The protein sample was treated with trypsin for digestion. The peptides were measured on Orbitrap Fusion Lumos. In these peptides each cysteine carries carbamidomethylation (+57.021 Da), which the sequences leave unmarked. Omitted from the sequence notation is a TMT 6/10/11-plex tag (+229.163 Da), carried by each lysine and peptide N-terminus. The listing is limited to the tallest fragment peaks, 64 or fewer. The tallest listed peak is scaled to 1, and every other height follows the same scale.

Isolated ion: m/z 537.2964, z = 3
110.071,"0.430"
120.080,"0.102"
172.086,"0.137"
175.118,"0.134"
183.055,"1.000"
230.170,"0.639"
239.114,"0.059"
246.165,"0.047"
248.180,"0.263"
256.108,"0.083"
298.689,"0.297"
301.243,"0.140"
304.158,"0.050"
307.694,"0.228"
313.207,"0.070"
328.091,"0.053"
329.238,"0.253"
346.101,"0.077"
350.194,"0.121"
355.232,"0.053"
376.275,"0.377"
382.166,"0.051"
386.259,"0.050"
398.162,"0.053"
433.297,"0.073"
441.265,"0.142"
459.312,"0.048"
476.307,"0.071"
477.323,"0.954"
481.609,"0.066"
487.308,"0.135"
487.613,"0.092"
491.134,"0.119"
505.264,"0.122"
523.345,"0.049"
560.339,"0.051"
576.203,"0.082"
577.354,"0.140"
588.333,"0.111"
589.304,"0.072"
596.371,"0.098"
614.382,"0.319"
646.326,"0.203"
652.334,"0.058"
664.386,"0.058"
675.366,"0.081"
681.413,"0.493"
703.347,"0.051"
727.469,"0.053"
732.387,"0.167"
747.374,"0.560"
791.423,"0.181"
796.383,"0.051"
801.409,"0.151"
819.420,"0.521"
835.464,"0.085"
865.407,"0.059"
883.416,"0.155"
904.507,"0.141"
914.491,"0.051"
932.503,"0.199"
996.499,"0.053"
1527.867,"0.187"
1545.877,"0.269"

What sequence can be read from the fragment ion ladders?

Charge 3+ and m/z 537.2964 put the neutral mass of the precursor at 1608.867 Da.

The y series goes from the C-terminus, and its starting value is water plus a proton (19.018):
y1 376.275: +357.257 = K(+229.16)
y2 477.323: +101.048 = T
y3 614.382: +137.059 = H
y4 727.469: +113.087 = L/I
From the last y ion to the intact peptide (MH+): 882.41 = a gap that this step does not resolve

b series, N-terminal end first, starting from the mass of a proton (1.007):
b2 505.264: +504.257 = maybe M(+15.99) + Q, after taking off the terminal +229.16; order not shown
b3 652.334: +147.070 = F
b5 796.383: +144.049 = maybe G + S; order not shown
b6 883.416: +87.033 = S
b7 996.499: +113.083 = L/I
The last b ion falls 595.37 short of MH+ minus water, which corresponds to a gap that this step does not resolve

Reading, N- to C-terminus: <504.257>F<144.049>SLHTK (unresolved stretches are given as masses). L = Leu or Ile.

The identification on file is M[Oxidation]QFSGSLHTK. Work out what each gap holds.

[TMT6plex]-M[Oxidation]Q weighs 504.257, for the gap of 504.257.
SG weighs 144.053, for the gap of 144.049.
Calculated mass 1608.870 Da; observed 1608.867 Da.

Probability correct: 0.99
Peak assignments:
| m/z | ion |
|---|---|
| 110.071 | imm H |
| 120.080 | imm F |
| 230.170 | tag ion |
| 298.689 | y3-18^2 |
| 307.694 | y3^2 |
| 355.232 | y4-18^2 |
| 376.275 | y1 |
| 441.265 | b2-64 |
| 459.312 | y2-18 |
| 477.323 | y2 |
| 505.264 | b2 |
| 588.333 | b3-64 |
| 596.371 | y3-18 |
| 614.382 | y3 |
| 652.334 | b3 |
| 675.366 | b4-64 |
| 727.469 | y4 |
| 732.387 | b5-64 |
| 796.383 | b5 |
| 819.420 | b6-64 |
| 865.407 | b6-18 |
| 883.416 | b6 |
| 932.503 | b7-64 |
| 996.499 | b7 |